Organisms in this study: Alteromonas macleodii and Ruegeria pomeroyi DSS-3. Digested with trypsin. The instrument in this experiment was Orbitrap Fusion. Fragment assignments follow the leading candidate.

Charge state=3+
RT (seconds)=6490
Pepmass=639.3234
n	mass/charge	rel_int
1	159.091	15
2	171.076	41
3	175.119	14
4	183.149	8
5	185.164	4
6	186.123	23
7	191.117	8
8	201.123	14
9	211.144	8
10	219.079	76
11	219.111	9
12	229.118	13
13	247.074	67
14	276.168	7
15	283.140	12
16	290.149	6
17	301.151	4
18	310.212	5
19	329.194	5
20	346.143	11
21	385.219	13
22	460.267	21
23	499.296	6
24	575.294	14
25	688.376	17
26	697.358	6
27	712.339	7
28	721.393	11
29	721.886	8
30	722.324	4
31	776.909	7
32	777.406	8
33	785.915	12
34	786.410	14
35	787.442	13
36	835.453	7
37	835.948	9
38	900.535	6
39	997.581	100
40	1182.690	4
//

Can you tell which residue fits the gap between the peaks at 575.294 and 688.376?
Between the peaks lies a gap of 113.082, matching leucine or isoleucine (L/I), for which the residue mass is 113.084.

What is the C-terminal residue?
Arginine [R].

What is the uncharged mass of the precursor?
1914.948 Da, i.e. (m/z − 1.00728) × 3.

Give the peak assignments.
y1 at 175.12, y3 at 460.27, y4 at 575.29, y5 at 688.38, y6 at 787.44, y7 at 900.54, y8 at 997.58, y8++ at 499.30, y10 at 1182.69, y13++ at 721.39, y14++ at 785.92, y15++ at 835.45, b2 at 247.07, b3 at 346.14, y6-H2O++ at 385.22, y14-H2O++ at 776.91, y14-NH3++ at 777.41, a2 at 219.08, int. PL-CO at 183.15, int. GK at 186.12, int. VE-CO at 201.12, int. PL at 211.14, int. VE at 229.12, int. DGK at 301.15, int. PLV at 310.21, imm W at 159.09, y14++ iso1 at 786.41, y15++ iso1 at 835.95

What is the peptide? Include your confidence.
DMVEGSDGKPLVLDVWR
Estimated confidence: very high, 99%
Also possible: -